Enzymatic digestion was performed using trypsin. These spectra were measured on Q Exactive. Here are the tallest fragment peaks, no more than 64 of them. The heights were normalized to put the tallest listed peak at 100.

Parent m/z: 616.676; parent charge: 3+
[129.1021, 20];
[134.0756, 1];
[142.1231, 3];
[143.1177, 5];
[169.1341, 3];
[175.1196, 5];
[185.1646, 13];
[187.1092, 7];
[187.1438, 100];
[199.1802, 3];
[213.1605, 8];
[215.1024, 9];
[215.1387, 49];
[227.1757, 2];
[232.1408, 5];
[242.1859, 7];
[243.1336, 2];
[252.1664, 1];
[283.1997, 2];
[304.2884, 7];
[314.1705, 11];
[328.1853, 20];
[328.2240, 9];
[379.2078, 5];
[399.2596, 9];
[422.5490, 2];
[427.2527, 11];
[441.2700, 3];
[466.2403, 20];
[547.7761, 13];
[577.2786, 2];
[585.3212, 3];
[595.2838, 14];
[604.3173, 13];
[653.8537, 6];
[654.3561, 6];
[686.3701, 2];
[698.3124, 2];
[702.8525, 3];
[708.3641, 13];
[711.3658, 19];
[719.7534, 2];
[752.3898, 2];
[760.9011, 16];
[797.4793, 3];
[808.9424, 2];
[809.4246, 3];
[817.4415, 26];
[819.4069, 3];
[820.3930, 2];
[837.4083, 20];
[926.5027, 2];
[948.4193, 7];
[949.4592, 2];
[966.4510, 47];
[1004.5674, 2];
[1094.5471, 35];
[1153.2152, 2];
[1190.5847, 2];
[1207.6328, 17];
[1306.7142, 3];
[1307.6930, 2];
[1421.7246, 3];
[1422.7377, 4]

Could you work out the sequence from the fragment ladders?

The 3+ precursor at m/z 616.676 corresponds to a neutral mass of 1847.006 Da.

The y ladder begins at 19.018 (water plus a proton) and is read from the C-terminus:
y1 175.1196: +156.1018 = R
y2 232.1408: +57.0212 = G
y3 379.2078: +147.0670 = F
y4 466.2403: +87.0325 = S
y5 595.2838: +129.0435 = E
y6 708.3641: +113.0803 = L/I
y7 837.4083: +129.0442 = E
y8 966.4510: +129.0427 = E
y9 1094.5471: +128.0961 = K
y10 1207.6328: +113.0857 = L/I
y12 1421.7246: +214.0918 = a gap that may be D + V (this step gives no order)
Interval from the last y ion to the full peptide (MH+): 426.29 = a gap (residues unknown)

b ions: N-terminus first, starting mass one proton (1.007):
b2 215.1387: +214.1314 = a gap that may be L/I + T (this step gives no order)
b3 328.2240: +113.0853 = L/I

From b 328.2240, y 1421.7246 and the neutral mass: 99.07 = V

From these steps alone: [gap 214.1314]LV[gap 214.0918]LKEELESFGR. Read L as L or I.

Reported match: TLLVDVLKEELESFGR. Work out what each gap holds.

214.1314 Da is TL, whose residues add up to 214.132.
214.0918 Da is DV, whose residues add up to 214.095.
Its calculated mass is 1847.004 Da, and the precursor gives 1847.006.

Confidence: 99%
Explained peaks: {"y1+": 175.1196, "internal-LV-CO": 185.1646, "internal-VD-CO": 187.1092, "a2+": 187.1438, "internal-LL-CO": 199.1802, "internal-LV": 213.1605, "internal-VD": 215.1024, "b2+": 215.1387, "internal-LL": 227.1757, "y2+": 232.1408, "internal-LK": 242.1859, "internal-EL": 243.1336, "internal-VDV": 314.1705, "internal-LVD": 328.1853, "b3+": 328.2240, "y3+": 379.2078, "internal-LVDV": 427.2527, "internal-LLVD": 441.2700, "y4+": 466.2403, "y9++": 547.7761, "y5+": 595.2838, "y10++": 604.3173, "y11++": 653.8537, "y11++ 13C": 654.3561, "y12-NH3++": 702.8525, "y6+": 708.3641, "y12++": 711.3658, "y13-NH3++": 752.3898, "y13++": 760.9011, "b14++": 808.9424, "y14++": 817.4415, "y7+": 837.4083, "y8+": 966.4510, "y9+": 1094.5471, "y10+": 1207.6328, "y12+": 1421.7246, "y12+ 13C": 1422.7377}